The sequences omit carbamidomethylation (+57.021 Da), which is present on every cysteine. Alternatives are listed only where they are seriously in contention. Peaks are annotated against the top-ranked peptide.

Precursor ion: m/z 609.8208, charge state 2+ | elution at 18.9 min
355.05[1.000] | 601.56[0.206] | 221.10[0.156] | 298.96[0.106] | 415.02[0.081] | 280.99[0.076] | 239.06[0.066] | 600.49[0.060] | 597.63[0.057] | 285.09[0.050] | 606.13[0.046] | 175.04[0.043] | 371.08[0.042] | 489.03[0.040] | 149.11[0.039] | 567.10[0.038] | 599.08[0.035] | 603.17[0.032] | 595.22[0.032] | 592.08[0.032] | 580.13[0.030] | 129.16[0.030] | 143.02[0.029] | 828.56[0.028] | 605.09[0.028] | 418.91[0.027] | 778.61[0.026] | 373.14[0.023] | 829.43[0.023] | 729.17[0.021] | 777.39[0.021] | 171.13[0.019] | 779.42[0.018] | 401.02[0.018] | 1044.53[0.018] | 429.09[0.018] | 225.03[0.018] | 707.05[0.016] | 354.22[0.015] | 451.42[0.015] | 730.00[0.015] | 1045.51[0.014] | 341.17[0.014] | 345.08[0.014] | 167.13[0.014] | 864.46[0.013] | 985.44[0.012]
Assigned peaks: 175.04: y1 +R | 567.10: y5 | 777.39: y7 +PL | 355.05: b3 +[Gln->pyro-Glu]-QSR | 601.56: parent-NH3 2+
Candidate: [Gln->pyro-Glu]-QSRSPLPSHAR [moderate, 75%]
Precursor neutral mass: 1217.627 Da

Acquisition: The sample comes from Mus musculus. Experimental condition: strain: Swiss; material: brain synaptic membrane fraction; time: postnatal day 15; extract: immunoprecipitation, on-bead tryptic digest. Digestion protease: trypsin. Note that the data were acquired on Orbitrap Fusion Lumos with HCD fragmentation. Fragments were measured at unit resolution, so match them within 0.5 m/z.